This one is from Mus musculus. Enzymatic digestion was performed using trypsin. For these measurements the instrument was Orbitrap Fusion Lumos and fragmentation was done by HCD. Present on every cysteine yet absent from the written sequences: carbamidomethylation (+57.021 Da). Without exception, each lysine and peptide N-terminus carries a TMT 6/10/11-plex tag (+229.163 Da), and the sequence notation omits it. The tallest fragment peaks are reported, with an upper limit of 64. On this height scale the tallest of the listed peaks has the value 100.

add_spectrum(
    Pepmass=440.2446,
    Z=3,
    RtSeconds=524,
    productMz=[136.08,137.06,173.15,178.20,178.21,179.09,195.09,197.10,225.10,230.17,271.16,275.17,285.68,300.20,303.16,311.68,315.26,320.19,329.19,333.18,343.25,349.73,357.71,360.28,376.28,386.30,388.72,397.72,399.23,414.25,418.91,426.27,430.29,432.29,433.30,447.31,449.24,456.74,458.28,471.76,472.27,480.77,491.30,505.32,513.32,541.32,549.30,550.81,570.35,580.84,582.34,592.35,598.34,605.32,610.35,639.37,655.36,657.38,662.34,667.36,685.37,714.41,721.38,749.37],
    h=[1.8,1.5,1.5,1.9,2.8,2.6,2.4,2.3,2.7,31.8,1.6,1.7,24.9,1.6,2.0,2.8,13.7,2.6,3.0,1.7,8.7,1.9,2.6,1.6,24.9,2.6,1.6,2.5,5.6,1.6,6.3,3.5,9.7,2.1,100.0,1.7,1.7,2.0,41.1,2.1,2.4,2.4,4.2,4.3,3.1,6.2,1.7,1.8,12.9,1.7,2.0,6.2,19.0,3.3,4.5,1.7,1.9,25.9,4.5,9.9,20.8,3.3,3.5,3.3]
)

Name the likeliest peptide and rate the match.
IDM[Oxidation]GSHGK, probability 0.99

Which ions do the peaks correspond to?
mz,ion
376.28,y1
433.30,y2
570.35,y3
285.68,y3^2
329.19,y4^2
714.41,y5
357.71,y5^2
343.25,b1
458.28,b2
605.32,b3
662.34,b4
749.37,b5
639.37,y4-H2O
541.32,b3-CH4SO
598.34,b4-CH4SO
685.37,b5-CH4SO
315.26,a1
430.29,a2
721.38,a5
418.91,prec-CH4SO^3
195.09,int(HG)
197.10,int(SH-CO)
225.10,int(SH)
230.17,intact tag

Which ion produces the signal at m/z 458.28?
The signal at m/z 458.28 corresponds to b2, namely the first 2 residues (ID), charge 1+.

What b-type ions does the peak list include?
b1, b2, b3, b4 and b5.

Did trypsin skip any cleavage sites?
Count: 0.